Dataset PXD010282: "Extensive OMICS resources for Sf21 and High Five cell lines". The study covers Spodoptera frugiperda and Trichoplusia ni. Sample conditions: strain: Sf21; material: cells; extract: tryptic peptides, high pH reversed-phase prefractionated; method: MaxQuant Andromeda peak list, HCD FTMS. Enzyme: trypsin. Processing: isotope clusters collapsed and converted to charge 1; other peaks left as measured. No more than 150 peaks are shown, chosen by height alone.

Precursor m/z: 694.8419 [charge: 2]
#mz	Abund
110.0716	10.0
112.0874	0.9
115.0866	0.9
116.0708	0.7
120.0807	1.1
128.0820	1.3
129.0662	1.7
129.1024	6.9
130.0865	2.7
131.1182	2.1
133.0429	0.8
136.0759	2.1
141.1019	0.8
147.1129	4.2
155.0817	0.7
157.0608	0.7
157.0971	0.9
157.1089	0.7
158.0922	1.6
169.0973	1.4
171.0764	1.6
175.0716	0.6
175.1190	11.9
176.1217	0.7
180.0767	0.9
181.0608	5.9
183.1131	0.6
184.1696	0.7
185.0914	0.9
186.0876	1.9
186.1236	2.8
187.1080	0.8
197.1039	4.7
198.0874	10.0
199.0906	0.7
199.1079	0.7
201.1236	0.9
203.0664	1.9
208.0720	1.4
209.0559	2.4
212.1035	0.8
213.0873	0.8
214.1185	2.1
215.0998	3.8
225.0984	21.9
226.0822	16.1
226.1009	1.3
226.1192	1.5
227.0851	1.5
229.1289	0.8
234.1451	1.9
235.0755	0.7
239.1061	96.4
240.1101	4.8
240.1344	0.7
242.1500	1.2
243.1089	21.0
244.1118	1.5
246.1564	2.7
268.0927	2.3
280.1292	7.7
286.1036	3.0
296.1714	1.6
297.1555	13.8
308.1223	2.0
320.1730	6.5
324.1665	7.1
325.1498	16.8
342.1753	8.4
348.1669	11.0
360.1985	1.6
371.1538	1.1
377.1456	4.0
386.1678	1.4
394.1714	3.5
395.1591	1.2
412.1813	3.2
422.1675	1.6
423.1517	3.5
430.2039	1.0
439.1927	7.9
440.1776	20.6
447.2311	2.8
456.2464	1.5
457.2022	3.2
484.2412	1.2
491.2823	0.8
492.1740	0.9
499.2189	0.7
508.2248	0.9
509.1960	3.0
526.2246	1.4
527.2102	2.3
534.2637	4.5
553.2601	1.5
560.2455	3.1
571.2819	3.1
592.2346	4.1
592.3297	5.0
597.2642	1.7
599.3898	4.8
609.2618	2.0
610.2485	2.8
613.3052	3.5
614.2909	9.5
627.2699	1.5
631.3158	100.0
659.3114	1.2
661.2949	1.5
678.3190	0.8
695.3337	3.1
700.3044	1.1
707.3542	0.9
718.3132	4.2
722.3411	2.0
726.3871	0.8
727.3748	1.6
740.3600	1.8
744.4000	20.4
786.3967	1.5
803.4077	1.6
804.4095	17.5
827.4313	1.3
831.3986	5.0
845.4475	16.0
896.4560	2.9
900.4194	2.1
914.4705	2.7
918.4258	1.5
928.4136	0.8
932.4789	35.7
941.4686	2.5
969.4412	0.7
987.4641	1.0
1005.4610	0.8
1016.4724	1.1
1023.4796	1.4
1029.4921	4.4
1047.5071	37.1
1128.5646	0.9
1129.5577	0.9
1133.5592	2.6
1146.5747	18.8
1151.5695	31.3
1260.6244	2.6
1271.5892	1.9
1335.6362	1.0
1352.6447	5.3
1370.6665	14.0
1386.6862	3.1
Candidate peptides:
1. QNVDSTLPSSNAR	high, 99%
Molecular formula: C55H93N19O23; Precursor error: +0.1 ppm; Intensity explained: 52%; Bonds covered: 12 of 12; Neutral mass: 1387.669 Da; Stretches of unproven order: none
Fragment assignments: 112.09 imm(R-NH3) | 157.06 internal SS-H2O | 157.10 internal PS-CO | 157.11 y1-H2O | 158.09 y1-NH3 | 175.07 internal SS | 175.12 y1 | 176.12 y1 13C | 185.09 internal PS | 186.09 internal NA | 186.12 internal NV-CO | 203.07 internal DS | 214.12 internal NV | 225.10 b2-H2O | 226.08 b2-NH3 | 226.10 b2-H2O 13C | 227.09 b2-NH3 13C | 229.13 y2-NH3 | 243.11 b2 | 244.11 b2 13C | 246.16 y2 | 324.17 b3-H2O | 325.15 b3-NH3 | 342.18 b3 | 360.20 y3 | 386.17 internal PSSN | 430.20 y4-NH3 | 439.19 b4-H2O | 440.18 b4-NH3 | 447.23 y4 | 457.20 b4 | 526.22 b5-H2O | 527.21 b5-NH3 | 534.26 y5 | 613.31 y6-H2O | 614.29 y6-NH3 | 627.27 b6-H2O | 631.32 y6 | 726.39 y7-H2O | 727.37 y7-NH3 | 740.36 b7-H2O | 744.40 y7 | 827.43 y8-H2O | 845.45 y8 | 914.47 y9-H2O | 932.48 y9 | 1029.49 b10 | 1047.51 y10 | 1128.56 y11-H2O | 1129.56 y11-NH3 | 1146.57 y11 | 1260.62 y12